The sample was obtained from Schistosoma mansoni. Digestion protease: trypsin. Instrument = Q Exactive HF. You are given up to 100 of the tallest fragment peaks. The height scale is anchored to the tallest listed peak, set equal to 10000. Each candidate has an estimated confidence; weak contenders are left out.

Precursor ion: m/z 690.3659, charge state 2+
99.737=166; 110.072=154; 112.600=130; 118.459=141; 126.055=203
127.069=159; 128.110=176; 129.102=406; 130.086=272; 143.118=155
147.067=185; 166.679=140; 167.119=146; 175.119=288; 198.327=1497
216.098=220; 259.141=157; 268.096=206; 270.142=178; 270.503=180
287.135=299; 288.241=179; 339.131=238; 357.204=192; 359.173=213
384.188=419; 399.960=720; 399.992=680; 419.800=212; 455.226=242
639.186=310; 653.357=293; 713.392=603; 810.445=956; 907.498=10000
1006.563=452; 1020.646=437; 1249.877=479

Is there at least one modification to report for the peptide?
Modifications to report: none.

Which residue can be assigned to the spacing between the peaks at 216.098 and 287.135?
The observed gap, 71.037, agrees with the residue mass of alanine (A), 71.037.

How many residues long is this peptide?
15 residues in total.

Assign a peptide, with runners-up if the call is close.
{"TGGASVPPPPSLGSR": "99%"}

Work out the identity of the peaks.
907.498	y9
810.445	y8
713.392	y7
1006.563	y10
287.135	b4
175.119	y1
455.226	b6-H2O
216.098	b3
357.204	y7^2+
259.141	a4

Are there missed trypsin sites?
Zero missed sites.